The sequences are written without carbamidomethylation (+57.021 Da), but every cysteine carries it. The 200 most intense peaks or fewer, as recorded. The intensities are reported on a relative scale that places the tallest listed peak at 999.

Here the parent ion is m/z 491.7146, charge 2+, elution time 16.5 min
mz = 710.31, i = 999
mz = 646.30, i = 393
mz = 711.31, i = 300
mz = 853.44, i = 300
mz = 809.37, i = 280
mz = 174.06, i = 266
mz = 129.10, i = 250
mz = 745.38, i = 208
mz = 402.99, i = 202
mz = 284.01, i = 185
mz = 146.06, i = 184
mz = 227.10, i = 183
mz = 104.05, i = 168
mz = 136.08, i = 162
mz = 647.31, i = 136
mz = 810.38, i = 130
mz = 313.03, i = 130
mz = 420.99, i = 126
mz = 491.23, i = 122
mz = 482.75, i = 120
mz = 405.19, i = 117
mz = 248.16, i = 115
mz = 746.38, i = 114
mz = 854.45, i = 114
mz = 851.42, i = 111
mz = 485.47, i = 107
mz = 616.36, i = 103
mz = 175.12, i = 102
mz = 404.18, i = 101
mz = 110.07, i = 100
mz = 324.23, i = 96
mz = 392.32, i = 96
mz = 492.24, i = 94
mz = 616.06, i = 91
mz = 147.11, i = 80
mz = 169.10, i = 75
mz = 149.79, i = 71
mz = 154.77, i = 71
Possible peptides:
* (+42.01)-MVGEM(+15.99)ETK: 0.98
Elemental formula: C39H67N9O16S2; Share of listed intensity explained: 55%; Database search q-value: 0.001; From protein: KH domain-containing RNA-binding protein QKI (QKI, Q96PU8)
Fragment annotation:
ion	m/z
imm M	104.05
y1-H2O	129.10
a1	146.06
y1	147.11
b1	174.06
y2	248.16
y7²⁺	405.19
y6-CH4SO	646.30
y6-CH4SO+i	647.31
y6	710.31
y6+i	711.31
y7-CH4SO	745.38
y7	809.37
y7+i	810.38

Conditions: Organism of origin: Homo sapiens. Conditions of this sample: strain: HepG2; material: cell lysate; extract: biotinylated RNA probe streptavidin pull-down; fraction: gel band 06. For digestion, trypsin was used. Mass spectrometer used: Orbitrap Fusion Lumos.